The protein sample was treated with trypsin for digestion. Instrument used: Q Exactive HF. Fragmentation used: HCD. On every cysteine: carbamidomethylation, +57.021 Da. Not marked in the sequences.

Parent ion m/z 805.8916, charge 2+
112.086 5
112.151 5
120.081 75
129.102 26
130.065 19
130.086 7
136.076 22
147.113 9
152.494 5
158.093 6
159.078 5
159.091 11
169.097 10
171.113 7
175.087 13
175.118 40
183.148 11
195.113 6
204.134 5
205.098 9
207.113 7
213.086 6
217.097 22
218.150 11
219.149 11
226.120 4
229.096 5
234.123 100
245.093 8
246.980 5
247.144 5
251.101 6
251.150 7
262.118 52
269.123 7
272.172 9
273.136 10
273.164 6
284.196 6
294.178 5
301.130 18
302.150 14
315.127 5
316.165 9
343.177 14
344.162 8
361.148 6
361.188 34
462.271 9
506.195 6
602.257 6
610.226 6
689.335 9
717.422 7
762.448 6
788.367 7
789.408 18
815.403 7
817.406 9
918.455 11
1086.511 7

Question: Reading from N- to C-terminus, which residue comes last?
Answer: Lysine [K].

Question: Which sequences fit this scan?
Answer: {"NFVFGQTGAGNNWAK": "very strong"}

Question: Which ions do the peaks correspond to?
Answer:
- 147.113: y1
- 218.150: y2
- 689.335: y6
- 817.406: y8
- 918.455: y9
- 262.118: b2
- 361.188: b3
- 129.102: y1-H2O
- 130.086: y1-NH3
- 1086.511: y11-NH3
- 245.093: b2-NH3
- 343.177: b3-H2O
- 344.162: b3-NH3
- 234.123: a2
- 159.078: int(TG)
- 205.098: int(FG)
- 219.149: int(FV-CO)
- 247.144: int(FV)
- 273.136: int(NW-CO)
- 301.130: int(NW)
- 120.081: imm. F
- 159.091: imm. W

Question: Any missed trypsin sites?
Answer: It has none.

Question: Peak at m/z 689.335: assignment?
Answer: m/z 689.335 is y6: the last 6 residues (GNNWAK), charge 1+.